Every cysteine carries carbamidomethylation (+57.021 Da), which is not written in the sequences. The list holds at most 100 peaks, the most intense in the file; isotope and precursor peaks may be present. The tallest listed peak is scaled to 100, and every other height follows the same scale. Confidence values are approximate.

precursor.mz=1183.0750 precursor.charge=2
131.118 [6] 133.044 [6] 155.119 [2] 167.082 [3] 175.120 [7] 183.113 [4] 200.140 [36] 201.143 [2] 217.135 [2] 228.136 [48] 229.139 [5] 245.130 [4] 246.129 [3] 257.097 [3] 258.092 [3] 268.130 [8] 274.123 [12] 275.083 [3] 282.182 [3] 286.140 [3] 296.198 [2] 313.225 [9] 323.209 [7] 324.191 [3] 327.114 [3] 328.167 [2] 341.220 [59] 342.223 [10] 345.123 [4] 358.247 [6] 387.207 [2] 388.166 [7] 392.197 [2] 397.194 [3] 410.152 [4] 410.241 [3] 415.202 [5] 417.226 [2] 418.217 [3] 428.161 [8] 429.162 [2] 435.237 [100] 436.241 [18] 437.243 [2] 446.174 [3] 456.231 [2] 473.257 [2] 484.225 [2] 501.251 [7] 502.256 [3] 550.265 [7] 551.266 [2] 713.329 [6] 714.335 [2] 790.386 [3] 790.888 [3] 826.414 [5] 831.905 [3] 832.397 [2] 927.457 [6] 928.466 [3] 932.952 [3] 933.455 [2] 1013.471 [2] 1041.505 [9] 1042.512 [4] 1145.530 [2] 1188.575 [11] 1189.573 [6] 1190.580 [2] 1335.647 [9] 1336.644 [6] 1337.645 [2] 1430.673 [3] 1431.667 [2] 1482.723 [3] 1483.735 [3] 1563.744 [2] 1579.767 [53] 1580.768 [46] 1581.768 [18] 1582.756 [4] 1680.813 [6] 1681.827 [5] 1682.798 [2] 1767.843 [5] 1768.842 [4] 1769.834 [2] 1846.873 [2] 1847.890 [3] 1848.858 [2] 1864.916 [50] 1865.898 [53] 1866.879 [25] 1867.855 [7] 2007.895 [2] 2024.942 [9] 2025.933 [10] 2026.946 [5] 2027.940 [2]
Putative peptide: NLLCPSTPFFFNTLYDPYR, probability 0.99
PTMs: only the fixed ones; Calculated monoisotopic mass: 2364.1249 Da; Mass error: +4.5 ppm; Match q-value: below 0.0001; Observed mass: 2364.135 Da; Order not shown by the fragments: N1-L2, P17-Y18
Fragment ions: 175.120 (y1) | 435.237 (y3) | 550.265 (y4) | 713.329 (y5) | 826.414 (y6) | 927.457 (y7) | 1041.505 (y8) | 1188.575 (y9) | 1335.647 (y10) | 1482.723 (y11) | 1579.767 (y12) | 790.386 (y12²⁺) | 1680.813 (y13) | 1767.843 (y14) | 1864.916 (y15) | 932.952 (y15²⁺) | 2024.942 (y16) | 228.136 (b2) | 341.220 (b3) | 501.251 (b4) | 417.226 (y3-H2O) | 831.905 (y13-H2O²⁺) | 1847.890 (y15-NH3) | 2007.895 (y16-NH3) | 323.209 (b3-H2O) | 324.191 (b3-NH3) | 484.225 (b4-NH3) | 200.140 (a2) | 313.225 (a3) | 473.257 (a4) | 217.135 (int(PF-CO)) | 245.130 (int(PF)) | 246.129 (int(LC-CO)) | 258.092 (int(CP)) | 268.130 (int(PST-H2O)) | 274.123 (int(LC)) | 286.140 (int(PST)) | 327.114 (int(CPS-H2O)) | 345.123 (int(CPS)) | 387.207 (int(LLC)) | 392.197 (int(PFF)) | 446.174 (int(CPST)) | 133.044 (imm(C(cam))) | 201.143 (a2+i) | 229.139 (b2+i) | 342.223 (b3+i) | 436.241 (y3+i) | 437.243 (y3+2i) | 502.256 (b4+i) | 551.266 (y4+i) | 714.335 (y5+i) | 790.888 (y12²⁺+i) | 928.466 (y7+i) | 933.455 (y15²⁺+i) | 1042.512 (y8+i) | 1189.573 (y9+i) | 1190.580 (y9+2i) | 1336.644 (y10+i) | 1337.645 (y10+2i) | 1483.735 (y11+i) | 1580.768 (y12+i) | 1581.768 (y12+2i) | 1681.827 (y13+i) | 1768.842 (y14+i) | 1769.834 (y14+2i) | 2025.933 (y16+i) | 2026.946 (y16+2i) | 2027.940 (y16+3i)

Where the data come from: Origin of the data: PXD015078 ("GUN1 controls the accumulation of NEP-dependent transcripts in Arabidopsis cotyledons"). This one is from Arabidopsis thaliana. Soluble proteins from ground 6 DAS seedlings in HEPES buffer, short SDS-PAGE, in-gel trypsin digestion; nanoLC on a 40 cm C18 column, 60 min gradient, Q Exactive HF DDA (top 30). Conditions of this sample: strain: Col-0; genotype: wild type; material: seedlings (cotyledons); treatment: lincomycin; time: 6 days after sowing; extract: soluble protein fraction. Proteins were proteolysed with trypsin.